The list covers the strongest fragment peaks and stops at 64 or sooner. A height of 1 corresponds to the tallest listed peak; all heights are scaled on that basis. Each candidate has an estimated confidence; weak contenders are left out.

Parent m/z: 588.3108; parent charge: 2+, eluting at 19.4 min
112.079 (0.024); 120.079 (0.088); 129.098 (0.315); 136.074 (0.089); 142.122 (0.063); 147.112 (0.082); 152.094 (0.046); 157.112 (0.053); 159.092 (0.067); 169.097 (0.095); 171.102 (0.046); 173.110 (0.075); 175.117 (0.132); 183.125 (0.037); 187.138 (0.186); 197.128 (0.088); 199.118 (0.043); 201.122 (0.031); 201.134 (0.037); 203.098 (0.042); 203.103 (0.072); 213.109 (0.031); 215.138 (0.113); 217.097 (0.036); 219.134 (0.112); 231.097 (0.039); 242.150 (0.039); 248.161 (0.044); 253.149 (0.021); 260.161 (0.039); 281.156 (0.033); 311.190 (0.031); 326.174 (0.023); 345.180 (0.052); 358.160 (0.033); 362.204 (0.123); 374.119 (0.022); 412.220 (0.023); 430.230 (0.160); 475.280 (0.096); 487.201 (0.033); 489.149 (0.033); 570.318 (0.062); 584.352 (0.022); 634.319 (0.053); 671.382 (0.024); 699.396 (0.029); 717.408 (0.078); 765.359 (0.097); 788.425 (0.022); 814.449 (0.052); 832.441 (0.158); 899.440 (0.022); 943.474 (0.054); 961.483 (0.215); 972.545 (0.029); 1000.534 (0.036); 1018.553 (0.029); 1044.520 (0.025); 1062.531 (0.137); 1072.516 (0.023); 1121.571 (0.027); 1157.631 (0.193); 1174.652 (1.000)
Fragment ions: y1 = 147.112, b2-H2O = 197.128, b2 = 215.138, y2 = 248.161, b3-H2O = 326.174, y3-NH3 = 345.180, internal-DEL = 358.160, y3 = 362.204, internal-EDE = 374.119, y4 = 475.280, internal-EDEL = 487.201, y6-H2O = 699.396, y6 = 717.408, y7 = 832.441, y8-H2O = 943.474, y8 = 961.483, y9-H2O = 1044.520, y9 = 1062.531
Best candidate: LTEDELINTK
How sure: very strong, 99%
Mods: none
Error: -0.9 ppm
Bonds covered: 8 of 9
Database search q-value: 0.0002

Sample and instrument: The peptides come from proteins digested with trypsin.